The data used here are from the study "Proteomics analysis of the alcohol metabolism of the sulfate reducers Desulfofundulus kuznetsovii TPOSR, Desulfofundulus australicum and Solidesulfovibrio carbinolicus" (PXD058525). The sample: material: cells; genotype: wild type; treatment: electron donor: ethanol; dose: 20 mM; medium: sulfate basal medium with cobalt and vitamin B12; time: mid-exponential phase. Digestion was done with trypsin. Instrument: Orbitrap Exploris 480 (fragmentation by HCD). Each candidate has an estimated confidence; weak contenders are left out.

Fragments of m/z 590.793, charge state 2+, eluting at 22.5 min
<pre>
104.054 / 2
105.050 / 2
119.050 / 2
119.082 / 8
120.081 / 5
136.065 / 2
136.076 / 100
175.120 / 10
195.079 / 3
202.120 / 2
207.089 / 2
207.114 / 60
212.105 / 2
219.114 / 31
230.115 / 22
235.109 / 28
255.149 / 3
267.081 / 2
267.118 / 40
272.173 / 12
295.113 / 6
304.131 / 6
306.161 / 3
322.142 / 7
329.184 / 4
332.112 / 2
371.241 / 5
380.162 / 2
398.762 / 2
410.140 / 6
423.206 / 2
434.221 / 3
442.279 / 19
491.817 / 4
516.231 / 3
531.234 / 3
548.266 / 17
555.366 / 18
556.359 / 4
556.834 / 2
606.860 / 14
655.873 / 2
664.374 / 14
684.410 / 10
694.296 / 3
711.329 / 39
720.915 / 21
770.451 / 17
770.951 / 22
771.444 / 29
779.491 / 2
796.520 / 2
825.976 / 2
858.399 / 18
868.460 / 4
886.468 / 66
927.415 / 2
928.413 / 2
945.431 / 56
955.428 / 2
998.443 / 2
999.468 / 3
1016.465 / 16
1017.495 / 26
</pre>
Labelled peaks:
175.120 y1
272.173 y2
371.241 y3
442.279 y4
555.366 y5
684.410 y6
771.444 y7
886.468 y8
295.113 b2
410.140 b3
255.149 y2-NH3
868.460 y8-H2O
267.118 a2
332.112 internal DSE
104.054 M immonium
136.076 Y immonium
Suggested sequence: YMDSEIAVPR
Confidence: confident
Modified residues: none
Calculated mass: 1179.5594 Da
Matched intensity: 40%
Bond coverage: 8 of 9
From protein: DNA-directed RNA polymerase subunit beta' (rpoC, A0A4P6HIE3)
Position in protein: 1355-1364
Observed mass: 1179.571 Da
Probably mixed in: YASFYNQMR, charge 2, m/z 590.27; its peaks: b2 235.109, y2 306.161, b3 322.142, y3 434.221, y4 548.266, y5 711.329, y6 858.399, y7 945.431, y8 1016.465